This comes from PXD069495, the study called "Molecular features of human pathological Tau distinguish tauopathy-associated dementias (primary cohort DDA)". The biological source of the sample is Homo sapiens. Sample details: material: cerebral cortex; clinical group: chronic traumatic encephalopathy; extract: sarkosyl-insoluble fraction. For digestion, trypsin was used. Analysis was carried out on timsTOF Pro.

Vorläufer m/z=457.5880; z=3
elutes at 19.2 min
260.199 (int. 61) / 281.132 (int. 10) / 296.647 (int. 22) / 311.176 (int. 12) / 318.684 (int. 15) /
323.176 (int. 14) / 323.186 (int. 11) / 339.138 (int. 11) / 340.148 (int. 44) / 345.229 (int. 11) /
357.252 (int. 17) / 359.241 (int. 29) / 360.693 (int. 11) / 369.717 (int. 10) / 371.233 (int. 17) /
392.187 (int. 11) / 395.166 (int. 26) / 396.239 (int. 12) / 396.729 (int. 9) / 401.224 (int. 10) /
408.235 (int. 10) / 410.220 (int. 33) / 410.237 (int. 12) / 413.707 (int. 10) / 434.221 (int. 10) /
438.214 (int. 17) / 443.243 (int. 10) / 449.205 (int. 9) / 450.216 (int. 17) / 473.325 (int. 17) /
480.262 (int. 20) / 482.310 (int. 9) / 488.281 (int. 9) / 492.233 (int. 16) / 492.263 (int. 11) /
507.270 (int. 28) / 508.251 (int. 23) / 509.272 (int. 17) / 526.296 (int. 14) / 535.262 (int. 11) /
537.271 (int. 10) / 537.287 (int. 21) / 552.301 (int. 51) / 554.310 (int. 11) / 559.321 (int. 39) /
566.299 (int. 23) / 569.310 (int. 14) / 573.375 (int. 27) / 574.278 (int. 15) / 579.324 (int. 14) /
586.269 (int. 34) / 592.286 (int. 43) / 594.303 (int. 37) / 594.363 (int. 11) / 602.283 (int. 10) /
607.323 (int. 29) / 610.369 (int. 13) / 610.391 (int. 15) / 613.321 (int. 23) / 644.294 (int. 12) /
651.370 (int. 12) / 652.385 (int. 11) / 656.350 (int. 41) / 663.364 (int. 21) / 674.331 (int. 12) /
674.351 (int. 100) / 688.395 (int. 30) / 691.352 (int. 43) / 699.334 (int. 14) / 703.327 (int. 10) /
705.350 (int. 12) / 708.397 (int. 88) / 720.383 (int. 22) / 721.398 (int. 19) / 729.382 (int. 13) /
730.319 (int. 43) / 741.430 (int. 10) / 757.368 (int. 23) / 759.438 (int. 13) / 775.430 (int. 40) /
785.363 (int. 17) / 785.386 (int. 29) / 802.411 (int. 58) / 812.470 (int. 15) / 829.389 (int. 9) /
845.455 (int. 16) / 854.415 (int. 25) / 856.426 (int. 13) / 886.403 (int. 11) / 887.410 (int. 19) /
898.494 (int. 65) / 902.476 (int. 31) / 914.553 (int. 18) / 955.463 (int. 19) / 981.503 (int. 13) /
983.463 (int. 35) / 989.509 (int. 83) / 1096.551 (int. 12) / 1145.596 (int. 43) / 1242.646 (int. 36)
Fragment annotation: y2 at 260.199 | y4 at 552.301 | y5 at 651.370 | y6 at 708.397 | y7 at 845.455 | y8 at 902.476 | y9 at 989.509 | y11 at 1145.596 | y12 at 1242.646 | b6 at 526.296 | b7 at 663.364 | b8 at 720.383 | b8(2+) at 360.693 | b9(2+) at 410.220 | y3-H2O at 371.233 | y12-NH3(2+) at 613.321 | b6-NH3 at 509.272 | b7-H2O(2+) at 323.176 | b9-NH3 at 802.411 | b9-H2O(2+) at 401.224 | internal GVYE at 449.205 | internal PGVSGH at 535.262
Call: KPGVSGHGVYELK (confidence 0.99)
Chemical formula: C62H99N17O18
Theoretical neutral mass: 1369.7354 Da
Precursor mass error: +4.9 ppm
Bond coverage: 9 of 12
Neutral mass: 1369.742 Da
Order taken from the database: G3-V4, Y10-E11, L12-K13